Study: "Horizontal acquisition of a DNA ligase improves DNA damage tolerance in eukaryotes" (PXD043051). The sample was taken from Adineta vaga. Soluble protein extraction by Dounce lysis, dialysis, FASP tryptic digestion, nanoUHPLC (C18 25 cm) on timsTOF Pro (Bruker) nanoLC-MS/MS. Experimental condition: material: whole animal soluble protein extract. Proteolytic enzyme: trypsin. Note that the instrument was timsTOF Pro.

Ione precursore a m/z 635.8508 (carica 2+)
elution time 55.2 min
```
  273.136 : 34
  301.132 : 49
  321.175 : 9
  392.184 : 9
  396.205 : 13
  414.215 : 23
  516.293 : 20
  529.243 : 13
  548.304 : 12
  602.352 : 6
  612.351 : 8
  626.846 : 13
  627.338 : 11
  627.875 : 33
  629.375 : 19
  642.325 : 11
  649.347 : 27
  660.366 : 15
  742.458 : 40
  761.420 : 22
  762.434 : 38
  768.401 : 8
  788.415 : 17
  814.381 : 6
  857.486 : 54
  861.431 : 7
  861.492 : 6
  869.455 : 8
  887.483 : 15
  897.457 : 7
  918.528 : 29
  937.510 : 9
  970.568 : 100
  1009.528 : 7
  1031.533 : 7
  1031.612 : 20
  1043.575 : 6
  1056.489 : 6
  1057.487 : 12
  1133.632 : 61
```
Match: HYIDLLNLNR, 0.50; HYLDLLNLNR, 0.50
Measured neutral mass: 1269.687 Da
Peak annotations, taking the likeliest candidate:
y4	516.293
y5	629.375
y6	742.458
y7	857.486
y8	970.568
y9	1133.632
b2	301.132
b3	414.215
b4	529.243
b5	642.325
b7	869.455
y5-NH3	612.351
b3-H2O	396.205
a2	273.136
p-H2O++	626.846
p-NH3++	627.338
int YID	392.184